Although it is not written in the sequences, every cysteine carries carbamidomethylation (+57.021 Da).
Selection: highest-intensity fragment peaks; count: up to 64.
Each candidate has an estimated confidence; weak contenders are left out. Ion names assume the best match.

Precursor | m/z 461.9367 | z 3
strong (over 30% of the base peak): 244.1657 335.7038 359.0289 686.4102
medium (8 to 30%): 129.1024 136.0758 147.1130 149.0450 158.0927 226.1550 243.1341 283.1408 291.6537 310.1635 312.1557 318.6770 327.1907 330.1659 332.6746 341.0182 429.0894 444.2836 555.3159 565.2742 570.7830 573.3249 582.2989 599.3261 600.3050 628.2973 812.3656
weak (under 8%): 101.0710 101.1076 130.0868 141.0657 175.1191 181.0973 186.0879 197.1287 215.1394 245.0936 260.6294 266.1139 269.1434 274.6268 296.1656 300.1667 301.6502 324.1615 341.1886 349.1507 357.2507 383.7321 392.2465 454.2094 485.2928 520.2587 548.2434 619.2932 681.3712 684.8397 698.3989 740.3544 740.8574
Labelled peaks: [(147.1130, "y1 +K"), (244.1657, "y2 +P"), (357.2507, "y3 +L"), (444.2836, "y4 +S"), (573.3249, "y5 +E"), (686.4102, "y6 +L"), (129.1024, "b2++ +KK"), (599.3261, "b5 +NNN"), (300.1667, "b5++"), (698.3989, "b6 +V"), (130.0868, "y1-NH3"), (226.1550, "y2-H2O"), (555.3159, "y5-H2O"), (582.2989, "b5-NH3"), (291.6537, "b5-NH3++"), (681.3712, "b6-NH3"), (341.1886, "b6-NH3++"), (101.1076, "a1"), (312.1557, "int. LES-H2O"), (330.1659, "int. LES")]
First choice: KKNNNVLESLPK
Probability correct: 99%
Modified residues: none
Chemical formula: C60H106N18O19
Precursor error: +0.1 ppm
Cleavages seen: 8 of 11
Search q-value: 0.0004
Source protein: Protein DIA2 (DIA2, Q08496)
Protein positions: 183-194
Observed mass: 1382.788 Da
Order taken from the database: none

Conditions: The specimen is from Saccharomyces cerevisiae. Experimental condition: strain: W303 background; material: cell extract immunoprecipitate; time: mid S-phase; extract: IgG immunoprecipitation, gel lane cut into 40 slices. Digest: trypsin. Spectra from Orbitrap Exploris 480.